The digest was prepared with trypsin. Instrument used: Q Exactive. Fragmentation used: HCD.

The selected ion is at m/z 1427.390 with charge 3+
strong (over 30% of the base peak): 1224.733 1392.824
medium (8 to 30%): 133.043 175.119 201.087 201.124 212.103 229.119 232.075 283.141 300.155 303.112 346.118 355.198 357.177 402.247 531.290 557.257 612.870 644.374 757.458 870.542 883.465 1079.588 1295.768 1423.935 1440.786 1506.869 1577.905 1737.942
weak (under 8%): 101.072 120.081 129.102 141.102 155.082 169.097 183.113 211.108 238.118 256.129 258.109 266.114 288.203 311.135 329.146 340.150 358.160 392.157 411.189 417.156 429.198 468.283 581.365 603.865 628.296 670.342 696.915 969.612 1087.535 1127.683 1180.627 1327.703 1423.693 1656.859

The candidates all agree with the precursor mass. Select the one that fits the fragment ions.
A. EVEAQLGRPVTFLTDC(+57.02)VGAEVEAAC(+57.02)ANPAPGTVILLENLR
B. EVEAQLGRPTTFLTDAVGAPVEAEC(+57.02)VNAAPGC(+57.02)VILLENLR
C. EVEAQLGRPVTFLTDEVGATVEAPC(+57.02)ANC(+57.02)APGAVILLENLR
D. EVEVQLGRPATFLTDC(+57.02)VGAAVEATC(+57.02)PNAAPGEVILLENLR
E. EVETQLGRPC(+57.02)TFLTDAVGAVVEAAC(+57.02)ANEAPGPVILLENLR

Option: A; peptide: EVEAQLGRPVTFLTDC(+57.02)VGAEVEAAC(+57.02)ANPAPGTVILLENLR. Ion types: b and y; matched: 28 for A, 14 for B, 19 for C, 16 for D and 11 for E.

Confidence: 99%
Fragment annotation: 101.07 = Q immonium | 120.08 = F immonium | 133.04 = C(cam) immonium | 141.10 = internal PA-CO | 155.08 = internal PG | 169.10 = internal PA | 175.12 = y1 | 201.09 = internal EA | 201.12 = a2 | 211.11 = b2-H2O | 212.10 = internal NP | 229.12 = b2 | 232.08 = internal AC(+57.02) | 238.12 = internal PGT-H2O | 256.13 = internal PGT | 258.11 = internal GAE | 283.14 = internal ANP | 288.20 = y2 | 300.16 = internal VEA | 303.11 = internal AAC(+57.02) | 311.14 = internal EAQ-H2O | 329.15 = internal EAQ | 340.15 = b3-H2O | 346.12 = internal C(+57.02)AN | 355.20 = internal PGTV | 357.18 = internal LEN | 358.16 = b3 | 402.25 = y3 | 411.19 = b4-H2O | 417.16 = internal AC(+57.02)AN | 429.20 = b4 | 468.28 = internal PGTVI | 531.29 = y4 | 557.26 = b5 | 581.37 = internal PGTVIL | 603.87 = y11-H2O²⁺ | 612.87 = y11²⁺ | 644.37 = y5 | 670.34 = b6 | 696.92 = y13²⁺ | 757.46 = y6 | 870.54 = y7 | 883.47 = b8 | 969.61 = y8 | 1079.59 = b10 | 1127.68 = y10 | 1180.63 = b11 | 1224.73 = y11 | 1295.77 = y12 | 1327.70 = b12 | 1392.82 = y13 | 1440.79 = b13 | 1506.87 = y14 | 1577.91 = y15 | 1656.86 = b15 | 1737.94 = y16